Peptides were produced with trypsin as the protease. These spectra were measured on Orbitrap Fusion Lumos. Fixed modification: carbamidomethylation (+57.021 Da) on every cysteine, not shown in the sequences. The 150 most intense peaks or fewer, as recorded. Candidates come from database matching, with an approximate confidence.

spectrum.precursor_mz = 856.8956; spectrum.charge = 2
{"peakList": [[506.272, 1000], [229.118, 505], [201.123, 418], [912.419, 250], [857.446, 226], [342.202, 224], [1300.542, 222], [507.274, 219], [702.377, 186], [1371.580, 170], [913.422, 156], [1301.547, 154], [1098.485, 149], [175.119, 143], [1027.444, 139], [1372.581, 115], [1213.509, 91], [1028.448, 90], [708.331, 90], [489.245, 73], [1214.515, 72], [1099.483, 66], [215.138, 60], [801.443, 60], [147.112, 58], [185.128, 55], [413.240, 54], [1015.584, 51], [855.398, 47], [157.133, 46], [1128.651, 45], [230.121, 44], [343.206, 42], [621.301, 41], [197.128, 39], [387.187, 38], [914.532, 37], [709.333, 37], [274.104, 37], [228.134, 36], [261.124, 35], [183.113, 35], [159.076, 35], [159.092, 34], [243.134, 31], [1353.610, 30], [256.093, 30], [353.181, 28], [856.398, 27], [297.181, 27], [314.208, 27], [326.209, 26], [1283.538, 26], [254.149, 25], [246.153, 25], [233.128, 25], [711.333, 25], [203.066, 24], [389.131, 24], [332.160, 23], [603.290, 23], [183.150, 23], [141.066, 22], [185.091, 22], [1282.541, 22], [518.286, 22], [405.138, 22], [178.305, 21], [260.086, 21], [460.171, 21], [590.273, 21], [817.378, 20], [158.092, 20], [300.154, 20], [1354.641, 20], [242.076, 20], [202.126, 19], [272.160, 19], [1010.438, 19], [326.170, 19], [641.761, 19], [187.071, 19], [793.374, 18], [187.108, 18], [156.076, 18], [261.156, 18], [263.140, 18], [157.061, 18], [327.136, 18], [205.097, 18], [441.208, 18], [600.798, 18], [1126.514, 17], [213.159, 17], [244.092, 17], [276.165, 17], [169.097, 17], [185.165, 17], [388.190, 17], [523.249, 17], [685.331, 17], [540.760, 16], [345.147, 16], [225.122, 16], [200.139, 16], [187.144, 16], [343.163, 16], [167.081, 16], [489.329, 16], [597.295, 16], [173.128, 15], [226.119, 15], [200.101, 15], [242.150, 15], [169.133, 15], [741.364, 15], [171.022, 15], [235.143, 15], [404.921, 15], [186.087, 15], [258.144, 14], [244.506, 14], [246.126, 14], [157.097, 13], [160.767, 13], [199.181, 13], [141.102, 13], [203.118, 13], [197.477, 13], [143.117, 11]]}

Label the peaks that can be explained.
175.12 y1 +R; 246.15 y2 +A; 506.27 y4 +PY; 621.30 y5 +D; 708.33 y6 +S; 912.42 y8 +GF; 1027.44 y9 +D; 1098.49 y10 +A; 1213.51 y11 +D; 1300.54 y12 +S; 1371.58 y13 +A; 229.12 b2 +DL; 342.20 b3 +L; 413.24 b4 +A; 158.09 y1-NH3; 489.25 y4-NH3; 603.29 y5-H2O; 1282.54 y12-H2O; 201.12 a2; 314.21 a3; 141.07 int(AS-H2O); 157.13 int(LA-CO); 159.08 int(AS); 185.13 int(LA); 187.07 int(DA); 203.07 int(SD); 205.10 int(GF); 233.13 int(PY-CO); 244.09 int(ADG); 254.15 int(LAS-H2O); 256.09 int(ASD-H2O); 261.12 int(PY); 272.16 int(LAS); 274.10 int(ASD); 332.16 int(PYA); 387.19 int(LASD); 389.13 int(SDAD); 202.13 a2 isotope; 230.12 b2 isotope; 343.21 b3 isotope; 388.19 int(LASD) isotope; 507.27 y4 isotope; 709.33 y6 isotope; 913.42 y8 isotope; 1028.45 y9 isotope; 1099.48 y10 isotope; 1214.52 y11 isotope; 1283.54 y12-H2O isotope; 1301.55 y12 isotope; 1372.58 y13 isotope

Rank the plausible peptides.
DLLASDADGFSDPYAR (prob. 0.99)

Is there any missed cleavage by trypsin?
Count: 0.

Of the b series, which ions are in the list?
b2, b3 and b4.

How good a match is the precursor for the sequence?
The expected m/z is 856.8917, making the error +4.5 ppm.

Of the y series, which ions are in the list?
y1, y2, y4, y5, y6, y8, y9, y10, y11, y12 and y13.